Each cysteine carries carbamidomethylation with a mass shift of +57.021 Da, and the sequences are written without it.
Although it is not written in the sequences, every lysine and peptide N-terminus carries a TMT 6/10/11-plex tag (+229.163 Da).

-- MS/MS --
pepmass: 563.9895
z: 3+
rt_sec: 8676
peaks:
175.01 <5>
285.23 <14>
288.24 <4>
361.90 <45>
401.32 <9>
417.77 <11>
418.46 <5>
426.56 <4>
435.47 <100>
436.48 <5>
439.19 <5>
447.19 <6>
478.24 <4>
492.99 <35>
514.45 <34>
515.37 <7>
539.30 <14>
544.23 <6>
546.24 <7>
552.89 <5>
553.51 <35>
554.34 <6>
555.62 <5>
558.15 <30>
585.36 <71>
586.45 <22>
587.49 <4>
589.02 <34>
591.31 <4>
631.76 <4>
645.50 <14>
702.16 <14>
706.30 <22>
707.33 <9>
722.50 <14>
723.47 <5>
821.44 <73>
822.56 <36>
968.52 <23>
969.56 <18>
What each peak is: 175.01 y1, 288.24 y2, 361.90 y6²⁺, 401.32 y3, 435.47 y7²⁺, 478.24 b2, 492.99 y8²⁺, 514.45 y4, 515.37 y4 13C, 544.23 b7-H2O²⁺, 553.51 b7²⁺, 558.15 precursor-H2O³⁺, 585.36 y5, 586.45 y5 13C, 589.02 b8²⁺, 591.31 b3, 645.50 b9²⁺, 702.16 b10²⁺, 706.30 b4, 707.33 b4 13C, 722.50 y6, 723.47 y6 13C, 821.44 b5, 822.56 b5 13C, 968.52 b6
Possible sequences:
- TFLDDFHALLLR, 99%
Modifications: only the fixed ones | Molecular formula: C77[13C]4H125N18[15N]O20 | Precursor error: +0.8 ppm | Explained intensity: 85% | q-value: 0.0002 | Source protein: Protein kinase domain-containing protein (PAPYR_478, A0ABQ8UTN7) | Residues: 4-15 | Measured neutral mass: 1688.947 Da | Residues the ladder does not order: T1-F2

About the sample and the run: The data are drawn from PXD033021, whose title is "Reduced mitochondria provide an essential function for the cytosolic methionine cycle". Sample: Paratrimastix pyriformis. Sample details: material: cells; tmt channels: differential centrifugation subcellular fractions (LOPIT). Protein cleavage by trypsin. The spectra come from Orbitrap Fusion, and fragmentation was by CID. Expect fragment mass errors of up to 0.5 m/z.